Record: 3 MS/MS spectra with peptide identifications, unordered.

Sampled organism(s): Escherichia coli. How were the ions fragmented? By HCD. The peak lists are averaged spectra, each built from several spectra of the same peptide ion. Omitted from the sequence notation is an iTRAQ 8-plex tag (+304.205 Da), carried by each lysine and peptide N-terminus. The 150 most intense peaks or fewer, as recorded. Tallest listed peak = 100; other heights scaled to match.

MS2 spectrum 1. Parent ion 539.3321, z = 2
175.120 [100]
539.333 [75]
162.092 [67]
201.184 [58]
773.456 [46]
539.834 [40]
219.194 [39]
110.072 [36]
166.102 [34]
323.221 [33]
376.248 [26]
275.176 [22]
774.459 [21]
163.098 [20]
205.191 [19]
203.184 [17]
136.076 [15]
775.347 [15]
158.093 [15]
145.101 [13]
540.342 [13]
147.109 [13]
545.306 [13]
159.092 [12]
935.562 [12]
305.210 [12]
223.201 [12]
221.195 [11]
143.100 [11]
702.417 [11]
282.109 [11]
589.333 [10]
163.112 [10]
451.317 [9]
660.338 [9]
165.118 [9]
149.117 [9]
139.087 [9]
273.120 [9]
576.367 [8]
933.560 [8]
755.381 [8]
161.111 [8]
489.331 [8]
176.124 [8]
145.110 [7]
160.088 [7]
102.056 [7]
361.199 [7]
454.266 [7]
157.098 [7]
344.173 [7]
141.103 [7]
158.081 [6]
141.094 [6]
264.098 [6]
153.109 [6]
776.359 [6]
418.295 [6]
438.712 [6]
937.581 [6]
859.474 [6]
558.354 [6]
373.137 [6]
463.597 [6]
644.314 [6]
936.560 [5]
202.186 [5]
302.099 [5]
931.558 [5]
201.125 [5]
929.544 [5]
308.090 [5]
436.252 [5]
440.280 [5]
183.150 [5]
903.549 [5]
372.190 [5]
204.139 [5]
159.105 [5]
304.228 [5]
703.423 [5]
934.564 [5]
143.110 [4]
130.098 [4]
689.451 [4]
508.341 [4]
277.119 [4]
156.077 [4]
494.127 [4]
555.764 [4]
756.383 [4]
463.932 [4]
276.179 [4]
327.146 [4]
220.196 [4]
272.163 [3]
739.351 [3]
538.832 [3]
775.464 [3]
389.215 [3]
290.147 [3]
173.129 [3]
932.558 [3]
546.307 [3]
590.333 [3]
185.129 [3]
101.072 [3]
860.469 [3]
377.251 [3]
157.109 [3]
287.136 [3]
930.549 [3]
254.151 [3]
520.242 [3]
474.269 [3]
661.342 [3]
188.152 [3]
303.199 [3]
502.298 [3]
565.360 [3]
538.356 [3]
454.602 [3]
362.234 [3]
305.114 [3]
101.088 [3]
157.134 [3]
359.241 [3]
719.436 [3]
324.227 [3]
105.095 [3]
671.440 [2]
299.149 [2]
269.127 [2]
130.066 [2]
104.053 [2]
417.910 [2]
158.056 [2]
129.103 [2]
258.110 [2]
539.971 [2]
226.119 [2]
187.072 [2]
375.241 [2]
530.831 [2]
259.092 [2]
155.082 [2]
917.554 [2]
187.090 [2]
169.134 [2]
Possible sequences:
1. AISIVDR	secure, 99%
Annotation: y1-H2O at 157.11 | y1-NH3 at 158.09 | y1 at 175.12 | y1 M+1 at 176.12 | y2-NH3 at 273.12 | y2 at 290.15 | whole tag at 305.21 | y3-NH3 at 372.19 | b1 at 376.25 | b1 M+1 at 377.25 | y3 at 389.22 | b2 at 489.33 | y4 at 502.30 | p++ at 539.33 | p++ M+1 at 539.83 | p++ M+2 at 540.34 | b3-H2O at 558.35 | b3 at 576.37 | y5 at 589.33 | y5 M+1 at 590.33 | b4-H2O at 671.44 | b4 at 689.45 | y6 at 702.42 | y6 M+1 at 703.42 | b6 at 903.55

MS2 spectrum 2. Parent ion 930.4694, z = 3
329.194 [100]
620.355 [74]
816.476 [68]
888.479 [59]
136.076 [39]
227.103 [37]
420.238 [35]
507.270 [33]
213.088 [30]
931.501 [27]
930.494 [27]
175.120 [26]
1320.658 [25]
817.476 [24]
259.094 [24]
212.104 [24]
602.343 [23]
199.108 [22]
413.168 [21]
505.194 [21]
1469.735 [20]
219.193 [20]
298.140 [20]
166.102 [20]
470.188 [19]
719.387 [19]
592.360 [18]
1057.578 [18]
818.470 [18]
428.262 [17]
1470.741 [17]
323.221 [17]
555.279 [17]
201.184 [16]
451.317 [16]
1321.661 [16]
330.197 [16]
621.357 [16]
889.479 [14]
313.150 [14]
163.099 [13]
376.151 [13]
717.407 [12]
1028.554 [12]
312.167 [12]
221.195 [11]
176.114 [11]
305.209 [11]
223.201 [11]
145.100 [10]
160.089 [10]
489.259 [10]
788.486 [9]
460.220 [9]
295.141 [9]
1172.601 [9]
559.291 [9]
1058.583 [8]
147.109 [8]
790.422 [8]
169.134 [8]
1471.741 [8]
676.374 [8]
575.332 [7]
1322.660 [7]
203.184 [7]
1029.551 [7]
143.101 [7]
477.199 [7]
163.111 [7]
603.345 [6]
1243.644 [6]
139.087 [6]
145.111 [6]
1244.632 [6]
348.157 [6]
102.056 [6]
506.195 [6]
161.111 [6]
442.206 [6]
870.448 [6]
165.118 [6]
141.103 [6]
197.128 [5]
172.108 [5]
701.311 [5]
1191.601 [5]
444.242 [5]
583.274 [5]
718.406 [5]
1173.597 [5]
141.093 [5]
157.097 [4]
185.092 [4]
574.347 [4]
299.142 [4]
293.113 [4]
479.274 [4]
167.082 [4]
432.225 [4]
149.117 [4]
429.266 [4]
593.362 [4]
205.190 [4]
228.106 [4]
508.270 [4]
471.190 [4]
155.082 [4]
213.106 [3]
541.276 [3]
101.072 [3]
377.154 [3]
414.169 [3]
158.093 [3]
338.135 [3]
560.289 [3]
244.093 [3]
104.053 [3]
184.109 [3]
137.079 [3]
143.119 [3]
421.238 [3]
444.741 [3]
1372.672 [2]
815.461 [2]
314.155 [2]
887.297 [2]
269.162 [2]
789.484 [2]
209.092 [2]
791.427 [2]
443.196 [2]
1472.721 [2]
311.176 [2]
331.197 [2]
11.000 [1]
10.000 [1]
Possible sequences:
1. DSIPVPDYEPEADGIPNTFVPGR	secure, 99%
Annotation: E immonium at 102.06 | Y immonium at 136.08 | Y immonium M+1 at 137.08 | internal PG at 155.08 | y1-NH3 at 158.09 | internal PV-CO at 169.13 | y1 at 175.12 | internal PN-CO at 184.11 | internal PD-CO at 185.09 | internal PV at 197.13 | internal EP-CO at 199.11 | internal EP-H2O at 209.09 | internal PN at 212.10 | internal PD at 213.09 | internal PN M+1 at 213.11 | internal EP at 227.10 | internal EP M+1 at 228.11 | internal ADG at 244.09 | internal YE at 293.11 | internal PNT-H2O at 295.14 | internal PEA at 298.14 | internal PEA M+1 at 299.14 | whole tag at 305.21 | y3-NH3 at 312.17 | internal PNT at 313.15 | internal PNT M+1 at 314.16 | y3 at 329.19 | y3 M+1 at 330.20 | y3 M+2 at 331.20 | internal PDY at 376.15 | internal PDY M+1 at 377.15 | internal PEAD at 413.17 | internal PEAD M+1 at 414.17 | b1 at 420.24 | b1 M+1 at 421.24 | y4 at 428.26 | y4 M+1 at 429.27 | y8++ at 444.24 | y8++ M+1 at 444.74 | internal PNTF at 460.22 | internal PEADG at 470.19 | internal PEADG M+1 at 471.19 | a2 at 479.27 | b2-H2O at 489.26 | internal PDYE at 505.19 | internal PDYE M+1 at 506.20 | b2 at 507.27 | b2 M+1 at 508.27 | internal PNTFV at 559.29 | internal PNTFV M+1 at 560.29 | y5 at 575.33 | internal PEADGI at 583.27 | a3 at 592.36 | a3 M+1 at 593.36 | b3-H2O at 602.34 | b3-H2O M+1 at 603.35 | b3 at 620.36 | b3 M+1 at 621.36 | y6 at 676.37 | internal PVPDYE at 701.31 | b4 at 717.41 | b4 M+1 at 718.41 | a5 at 788.49 | a5 M+1 at 789.48 | y7 at 790.42 | y7 M+1 at 791.43 | b5 at 816.48 | b5 M+1 at 817.48 | b5 M+2 at 818.47 | y8-NH3 at 870.45 | b7 at 1028.55 | b7 M+1 at 1029.55 | y10 at 1057.58 | y10 M+1 at 1058.58 | y11 at 1172.60 | y11 M+1 at 1173.60 | b8 at 1191.60 | y12 at 1243.64 | y12 M+1 at 1244.63 | b9 at 1320.66 | b9 M+1 at 1321.66 | b9 M+2 at 1322.66 | y13 at 1372.67 | y14 at 1469.74 | y14 M+1 at 1470.74 | y14 M+2 at 1471.74 | y14 M+3 at 1472.72

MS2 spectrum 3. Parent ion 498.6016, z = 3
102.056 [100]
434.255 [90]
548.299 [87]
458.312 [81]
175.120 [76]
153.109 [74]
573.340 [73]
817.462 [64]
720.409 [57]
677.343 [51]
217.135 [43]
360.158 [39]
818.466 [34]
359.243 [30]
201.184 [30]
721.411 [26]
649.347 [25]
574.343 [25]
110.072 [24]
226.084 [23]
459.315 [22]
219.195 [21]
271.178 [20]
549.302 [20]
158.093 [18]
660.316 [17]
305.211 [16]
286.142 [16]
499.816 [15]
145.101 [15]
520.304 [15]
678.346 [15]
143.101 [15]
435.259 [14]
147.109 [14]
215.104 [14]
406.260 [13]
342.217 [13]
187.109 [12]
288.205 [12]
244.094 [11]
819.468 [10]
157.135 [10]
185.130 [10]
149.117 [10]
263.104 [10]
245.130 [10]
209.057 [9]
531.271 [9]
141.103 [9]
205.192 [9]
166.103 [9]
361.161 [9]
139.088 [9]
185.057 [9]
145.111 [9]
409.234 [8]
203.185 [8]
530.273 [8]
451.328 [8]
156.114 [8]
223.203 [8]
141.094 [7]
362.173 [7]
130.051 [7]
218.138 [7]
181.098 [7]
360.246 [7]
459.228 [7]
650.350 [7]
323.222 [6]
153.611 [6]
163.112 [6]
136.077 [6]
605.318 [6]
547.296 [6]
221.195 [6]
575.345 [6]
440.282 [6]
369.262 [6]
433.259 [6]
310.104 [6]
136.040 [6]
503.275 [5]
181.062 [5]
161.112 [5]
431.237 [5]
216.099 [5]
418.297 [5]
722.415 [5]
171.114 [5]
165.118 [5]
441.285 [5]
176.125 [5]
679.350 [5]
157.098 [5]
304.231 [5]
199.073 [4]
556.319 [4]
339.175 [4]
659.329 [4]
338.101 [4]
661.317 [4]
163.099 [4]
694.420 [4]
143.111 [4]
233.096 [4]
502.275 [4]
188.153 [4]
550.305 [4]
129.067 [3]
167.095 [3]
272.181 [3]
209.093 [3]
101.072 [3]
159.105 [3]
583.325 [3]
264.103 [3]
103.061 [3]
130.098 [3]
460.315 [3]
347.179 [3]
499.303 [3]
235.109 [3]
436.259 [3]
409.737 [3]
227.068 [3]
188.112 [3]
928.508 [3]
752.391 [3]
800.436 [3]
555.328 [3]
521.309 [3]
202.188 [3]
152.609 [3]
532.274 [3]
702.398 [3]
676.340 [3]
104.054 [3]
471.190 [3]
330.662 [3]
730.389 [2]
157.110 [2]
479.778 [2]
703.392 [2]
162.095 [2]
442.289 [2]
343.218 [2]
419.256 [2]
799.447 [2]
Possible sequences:
1. ENEPFDVALR	secure, 99%
Annotation: E immonium at 102.06 | E immonium M+1 at 103.06 | y1-H2O at 157.11 | internal AL-CO at 157.14 | y1-NH3 at 158.09 | internal VA at 171.11 | y1 at 175.12 | y1 M+1 at 176.13 | internal AL at 185.13 | internal DV-CO at 187.11 | internal DV-CO M+1 at 188.11 | internal DV at 215.10 | internal NE-CO at 216.10 | internal PF-CO at 217.14 | internal PF-CO M+1 at 218.14 | internal NE-H2O at 226.08 | internal FD-CO at 235.11 | internal NE at 244.09 | internal PF at 245.13 | internal FD at 263.10 | internal FD M+1 at 264.10 | y2-NH3 at 271.18 | y2-NH3 M+1 at 272.18 | internal DVA at 286.14 | y2 at 288.21 | whole tag at 305.21 | y3-NH3 at 342.22 | y3-NH3 M+1 at 343.22 | y3 at 359.24 | internal PFD at 360.16 | y3 M+1 at 360.25 | internal PFD M+1 at 361.16 | internal FDV at 362.17 | a1 at 406.26 | y7++ at 409.23 | y7++ M+1 at 409.74 | b1 at 434.26 | b1 M+1 at 435.26 | b1 M+2 at 436.26 | y4 at 458.31 | internal PFDV at 459.23 | y4 M+1 at 459.32 | y4 M+2 at 460.32 | a2 at 520.30 | a2 M+1 at 521.31 | internal PFDVA at 530.27 | b2-NH3 at 531.27 | b2-NH3 M+1 at 532.27 | b2 at 548.30 | b2 M+1 at 549.30 | b2 M+2 at 550.31 | y5-H2O at 555.33 | y5 at 573.34 | y5 M+1 at 574.34 | y5 M+2 at 575.35 | a3 at 649.35 | a3 M+1 at 650.35 | b3-H2O at 659.33 | b3-NH3 at 660.32 | b3-NH3 M+1 at 661.32 | b3 at 677.34 | b3 M+1 at 678.35 | b3 M+2 at 679.35 | y6-H2O at 702.40 | y6-H2O M+1 at 703.39 | y6 at 720.41 | y6 M+1 at 721.41 | y6 M+2 at 722.42 | y7-H2O at 799.45 | y7-NH3 at 800.44 | y7 at 817.46 | y7 M+1 at 818.47 | y7 M+2 at 819.47